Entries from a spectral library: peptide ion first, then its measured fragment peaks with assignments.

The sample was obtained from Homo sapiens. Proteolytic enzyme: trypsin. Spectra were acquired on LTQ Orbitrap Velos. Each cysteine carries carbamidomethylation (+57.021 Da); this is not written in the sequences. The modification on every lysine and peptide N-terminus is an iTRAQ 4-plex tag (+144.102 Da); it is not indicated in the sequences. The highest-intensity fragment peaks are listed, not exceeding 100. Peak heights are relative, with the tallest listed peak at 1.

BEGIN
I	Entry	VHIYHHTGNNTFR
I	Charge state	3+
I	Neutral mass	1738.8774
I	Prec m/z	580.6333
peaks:
pico 110.072 intens. 0.385 "imm. H";
pico 120.081 intens. 0.016 "imm. F";
pico 136.076 intens. 0.017 "imm. Y";
pico 145.108 intens. 0.057 "whole tag";
pico 158.093 intens. 0.014 "y1-NH3";
pico 163.119 intens. 0.042;
pico 166.062 intens. 0.010;
pico 175.120 intens. 0.067 "y1";
pico 193.110 intens. 0.010;
pico 195.088 intens. 0.011;
pico 216.184 intens. 0.023 "a1";
pico 223.156 intens. 0.044 "HI-CO internal";
pico 237.136 intens. 0.040;
pico 239.115 intens. 0.030 "HT internal";
pico 244.179 intens. 0.023 "b1";
pico 247.131 intens. 0.012 "HH-CO internal";
pico 251.151 intens. 0.035 "HI internal";
pico 258.100 intens. 0.011;
pico 273.136 intens. 0.011 "YH-CO internal";
pico 275.127 intens. 0.017 "HH internal";
pico 291.216 intens. 0.013;
pico 301.131 intens. 0.015 "YH internal";
pico 348.237 intens. 0.011;
pico 350.219 intens. 0.016;
pico 381.239 intens. 0.097 "b2";
pico 383.730 intens. 0.018;
pico 396.204 intens. 0.032;
pico 414.216 intens. 0.028 "HIY internal";
pico 423.237 intens. 0.012 "y3";
pico 442.212 intens. 0.014;
pico 444.281 intens. 0.069;
pico 444.617 intens. 0.222;
pico 445.717 intens. 0.019;
pico 445.770 intens. 0.018;
pico 445.800 intens. 0.025;
pico 445.827 intens. 0.014;
pico 445.856 intens. 0.014;
pico 445.952 intens. 1.000;
pico 452.259 intens. 0.027;
pico 456.212 intens. 0.010;
pico 464.724 intens. 0.150 "y8-H2O^2";
pico 466.328 intens. 0.020 "a3";
pico 473.730 intens. 0.056 "y8^2";
pico 485.297 intens. 0.025;
pico 494.323 intens. 0.136 "b3";
pico 520.253 intens. 0.010 "y4-NH3";
pico 523.278 intens. 0.014;
pico 533.253 intens. 0.022 "y9-H2O^2";
pico 537.278 intens. 0.015 "y4";
pico 542.259 intens. 0.021 "y9^2";
pico 551.275 intens. 0.012 "HIYH internal";
pico 574.632 intens. 0.046 "p-H2O^3";
pico 578.710 intens. 0.029;
pico 595.373 intens. 0.011;
pico 600.325 intens. 0.013;
pico 614.783 intens. 0.010 "y10-H2O^2";
pico 629.392 intens. 0.022 "a4";
pico 651.323 intens. 0.022 "y5";
pico 657.387 intens. 0.105 "b4";
pico 680.335 intens. 0.011 "y11^2";
pico 708.345 intens. 0.183 "y6";
pico 727.048 intens. 0.011;
pico 739.861 intens. 0.017 "y12-H2O^2";
pico 740.359 intens. 0.019 "y12-H2O^2+i";
pico 748.863 intens. 0.023 "y12^2";
pico 765.365 intens. 0.020;
pico 766.453 intens. 0.044 "a5";
pico 789.892 intens. 0.011;
pico 791.382 intens. 0.021 "y7-H2O";
pico 792.370 intens. 0.021 "y7-NH3";
pico 794.449 intens. 0.048 "b5";
pico 795.437 intens. 0.017;
pico 796.008 intens. 0.011;
pico 798.400 intens. 0.011;
pico 809.393 intens. 0.255 "y7";
pico 819.377 intens. 0.038;
pico 928.443 intens. 0.026 "y8-H2O";
pico 946.453 intens. 0.059 "y8";
pico 1083.511 intens. 0.012 "y9";
pico 1246.574 intens. 0.022 "y10"
END
Match confidence: 0.99

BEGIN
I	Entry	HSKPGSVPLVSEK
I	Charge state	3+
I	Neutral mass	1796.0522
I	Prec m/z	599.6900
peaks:
pico 110.071 intens. 0.012 "imm. H";
pico 145.108 intens. 0.033 "whole tag";
pico 163.119 intens. 0.046;
pico 183.150 intens. 0.070;
pico 211.144 intens. 0.070;
pico 228.183 intens. 0.017;
pico 282.169 intens. 0.012 "b1";
pico 291.216 intens. 0.116 "y1";
pico 301.200 intens. 0.013;
pico 310.214 intens. 0.017 "VPL internal";
pico 321.203 intens. 0.028 "b3^2";
pico 360.239 intens. 0.016;
pico 398.240 intens. 0.017 "b5^2";
pico 402.247 intens. 0.023 "y2-H2O";
pico 408.752 intens. 0.054 "y6^2";
pico 420.259 intens. 0.045 "y2";
pico 427.759 intens. 0.037;
pico 432.751 intens. 0.082 "b6-H2O^2";
pico 441.258 intens. 0.011;
pico 441.757 intens. 0.094 "b6^2";
pico 444.253 intens. 0.018;
pico 444.505 intens. 0.035;
pico 444.574 intens. 0.067;
pico 445.738 intens. 1.000;
pico 445.909 intens. 0.175;
pico 445.987 intens. 0.554;
pico 468.288 intens. 0.030;
pico 472.751 intens. 0.012;
pico 475.774 intens. 0.023;
pico 476.284 intens. 0.025;
pico 477.293 intens. 0.128;
pico 479.286 intens. 0.013;
pico 482.285 intens. 0.066 "b7-H2O^2";
pico 490.287 intens. 0.015;
pico 491.291 intens. 0.146 "b7^2";
pico 497.296 intens. 0.014;
pico 507.290 intens. 0.222 "y3";
pico 530.265 intens. 0.014;
pico 530.764 intens. 0.018;
pico 533.291 intens. 0.011;
pico 539.820 intens. 0.019 "b8^2";
pico 582.363 intens. 0.013;
pico 596.359 intens. 0.042 "b9^2";
pico 597.907 intens. 0.030;
pico 606.359 intens. 0.191 "y4";
pico 641.399 intens. 0.042 "b3";
pico 711.105 intens. 0.011;
pico 711.354 intens. 0.014;
pico 711.605 intens. 0.015;
pico 714.938 intens. 0.012 "y11^2";
pico 719.443 intens. 0.060 "y5";
pico 720.463 intens. 0.017;
pico 758.456 intens. 0.025 "y12^2";
pico 809.479 intens. 0.020;
pico 816.497 intens. 0.180 "y6";
pico 817.983 intens. 0.015;
pico 826.991 intens. 0.054;
pico 837.472 intens. 0.016;
pico 864.495 intens. 0.037 "b6-H2O";
pico 953.577 intens. 0.012 "a7";
pico 963.564 intens. 0.017 "b7-H2O";
pico 981.575 intens. 0.024 "b7";
pico 1156.671 intens. 0.027 "y10"
END
Match confidence: 0.99

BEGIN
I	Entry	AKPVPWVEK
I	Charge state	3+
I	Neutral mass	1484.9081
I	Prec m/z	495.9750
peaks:
pico 110.071 intens. 0.091;
pico 125.071 intens. 0.052;
pico 130.065 intens. 0.046;
pico 136.075 intens. 0.012;
pico 145.107 intens. 0.106 "whole tag";
pico 145.116 intens. 0.029;
pico 155.081 intens. 0.014;
pico 159.092 intens. 0.036 "imm. W";
pico 163.119 intens. 0.110;
pico 169.133 intens. 0.029;
pico 175.119 intens. 0.032;
pico 188.151 intens. 0.021 "a1";
pico 216.145 intens. 0.024 "b1";
pico 227.103 intens. 0.014;
pico 228.182 intens. 0.056;
pico 230.677 intens. 0.057;
pico 244.675 intens. 0.134 "b2^2";
pico 246.194 intens. 0.015;
pico 256.145 intens. 0.185 "PW-CO internal";
pico 258.162 intens. 0.022;
pico 279.204 intens. 0.081;
pico 282.169 intens. 0.019;
pico 283.663 intens. 0.012;
pico 284.140 intens. 0.209 "PW internal";
pico 289.211 intens. 0.022;
pico 291.215 intens. 0.521 "y1";
pico 292.710 intens. 0.051;
pico 293.201 intens. 0.055 "b3^2";
pico 301.198 intens. 0.049;
pico 320.740 intens. 0.012;
pico 323.212 intens. 0.024;
pico 327.737 intens. 0.087;
pico 328.739 intens. 0.897;
pico 341.735 intens. 0.109;
pico 342.736 intens. 1.000 "b4^2";
pico 362.248 intens. 0.015;
pico 369.267 intens. 0.077;
pico 370.255 intens. 0.022 "KP internal";
pico 377.264 intens. 0.059;
pico 380.725 intens. 0.085;
pico 381.232 intens. 0.023;
pico 383.208 intens. 0.039 "VPW internal";
pico 390.286 intens. 0.019;
pico 391.260 intens. 0.042 "b5^2";
pico 401.733 intens. 0.118 "y5^2";
pico 402.247 intens. 0.215 "y2-H2O";
pico 404.298 intens. 0.041;
pico 418.253 intens. 0.032;
pico 420.258 intens. 0.466 "y2";
pico 425.770 intens. 0.014;
pico 430.247 intens. 0.019;
pico 441.330 intens. 0.022;
pico 444.507 intens. 0.079;
pico 444.602 intens. 0.053;
pico 460.346 intens. 0.024 "a2";
pico 461.317 intens. 0.031;
pico 462.306 intens. 0.028;
pico 469.281 intens. 0.026;
pico 469.341 intens. 0.019;
pico 469.806 intens. 0.020;
pico 470.303 intens. 0.180;
pico 471.296 intens. 0.027;
pico 483.301 intens. 0.023;
pico 484.301 intens. 0.075 "b6^2";
pico 486.343 intens. 0.014;
pico 488.343 intens. 0.189 "b2";
pico 494.271 intens. 0.033;
pico 501.319 intens. 0.013 "y3-H2O";
pico 509.341 intens. 0.020;
pico 512.369 intens. 0.043;
pico 517.324 intens. 0.046;
pico 519.326 intens. 0.644 "y3";
pico 533.835 intens. 0.021 "b7^2";
pico 534.333 intens. 0.021 "b7^2+i";
pico 536.765 intens. 0.012;
pico 540.362 intens. 0.039;
pico 544.867 intens. 0.020;
pico 566.317 intens. 0.053;
pico 570.339 intens. 0.012;
pico 584.417 intens. 0.013;
pico 585.398 intens. 0.022 "b3";
pico 592.394 intens. 0.014;
pico 592.896 intens. 0.015;
pico 593.394 intens. 0.104;
pico 603.831 intens. 0.012;
pico 614.358 intens. 0.012;
pico 635.895 intens. 0.020 "y8^2";
pico 648.904 intens. 0.016;
pico 654.469 intens. 0.018;
pico 656.470 intens. 0.150 "a4";
pico 668.852 intens. 0.019;
pico 671.416 intens. 0.026;
pico 682.462 intens. 0.045;
pico 684.464 intens. 0.392 "b4";
pico 703.398 intens. 0.020;
pico 705.406 intens. 0.312 "y4";
pico 784.451 intens. 0.016 "y5-H2O";
pico 800.453 intens. 0.025;
pico 802.458 intens. 0.347 "y5";
pico 967.605 intens. 0.018 "b6"
END
Match confidence: 0.99

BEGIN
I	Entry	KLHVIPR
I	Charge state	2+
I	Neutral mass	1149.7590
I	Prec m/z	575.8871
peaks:
pico 110.071 intens. 0.377 "imm. H";
pico 112.087 intens. 0.130 "imm. R-NH3";
pico 113.071 intens. 0.030;
pico 129.103 intens. 0.066;
pico 140.082 intens. 0.211;
pico 145.108 intens. 0.283 "whole tag";
pico 156.077 intens. 0.037;
pico 157.109 intens. 0.062 "y1-H2O";
pico 158.093 intens. 0.217 "y1-NH3";
pico 163.119 intens. 0.191;
pico 175.119 intens. 0.766 "y1";
pico 183.150 intens. 0.035;
pico 185.104 intens. 0.032;
pico 195.113 intens. 0.033;
pico 209.140 intens. 0.099 "HV-CO internal";
pico 212.140 intens. 0.191;
pico 223.156 intens. 0.036 "LH-CO internal";
pico 228.183 intens. 0.218;
pico 230.150 intens. 0.059;
pico 234.125 intens. 0.040;
pico 237.135 intens. 0.198 "HV internal";
pico 246.157 intens. 0.058;
pico 246.194 intens. 0.036;
pico 251.151 intens. 0.313 "LH internal";
pico 254.162 intens. 0.085 "y2-H2O";
pico 255.146 intens. 0.834 "y2-NH3";
pico 272.172 intens. 1.000 "y2";
pico 273.203 intens. 0.028;
pico 274.152 intens. 0.063;
pico 291.216 intens. 0.454;
pico 301.200 intens. 0.199;
pico 314.203 intens. 0.044;
pico 319.231 intens. 0.049;
pico 319.732 intens. 0.050;
pico 320.232 intens. 0.929;
pico 332.209 intens. 0.265;
pico 333.232 intens. 0.038;
pico 333.729 intens. 0.068;
pico 334.230 intens. 0.948;
pico 350.219 intens. 0.561 "LHV internal";
pico 361.769 intens. 0.067;
pico 368.229 intens. 0.119 "y3-NH3";
pico 369.259 intens. 0.040;
pico 369.766 intens. 0.321;
pico 378.215 intens. 0.043;
pico 383.263 intens. 0.028;
pico 383.764 intens. 0.273 "b4^2";
pico 385.256 intens. 0.205 "y3";
pico 386.290 intens. 0.055;
pico 389.310 intens. 0.040 "a1";
pico 390.460 intens. 0.213;
pico 390.501 intens. 0.149;
pico 390.545 intens. 0.035;
pico 390.609 intens. 0.419;
pico 390.715 intens. 0.211;
pico 410.263 intens. 0.034;
pico 417.307 intens. 0.236 "b1";
pico 426.310 intens. 0.037;
pico 428.275 intens. 0.180;
pico 434.336 intens. 0.030;
pico 435.304 intens. 0.031;
pico 440.303 intens. 0.041 "b5^2";
pico 463.302 intens. 0.086 "LHVI internal";
pico 473.250 intens. 0.044;
pico 481.270 intens. 0.030;
pico 484.324 intens. 0.367 "y4";
pico 495.355 intens. 0.085;
pico 502.396 intens. 0.116 "a2";
pico 503.837 intens. 0.077;
pico 505.339 intens. 0.089;
pico 515.329 intens. 0.055;
pico 523.348 intens. 0.220;
pico 528.383 intens. 0.030;
pico 530.393 intens. 0.234 "b2";
pico 541.360 intens. 0.039;
pico 545.785 intens. 0.037;
pico 551.343 intens. 0.053;
pico 552.345 intens. 0.064;
pico 554.354 intens. 0.034;
pico 594.422 intens. 0.195;
pico 610.317 intens. 0.028;
pico 621.384 intens. 0.561 "y5";
pico 622.421 intens. 0.286;
pico 637.456 intens. 0.030;
pico 638.408 intens. 0.089;
pico 639.459 intens. 0.335 "a3";
pico 665.446 intens. 0.079;
pico 667.452 intens. 0.771 "b3";
pico 707.505 intens. 0.091;
pico 734.468 intens. 0.612 "y6";
pico 735.496 intens. 0.373;
pico 737.524 intens. 0.030;
pico 738.525 intens. 0.248 "a4";
pico 765.526 intens. 0.037;
pico 766.519 intens. 0.303 "b4";
pico 862.557 intens. 0.050;
pico 879.597 intens. 0.072 "b5";
pico 880.611 intens. 0.036 "b5+i";
pico 989.642 intens. 0.039;
pico 1006.666 intens. 0.544
END
Match confidence: 0.99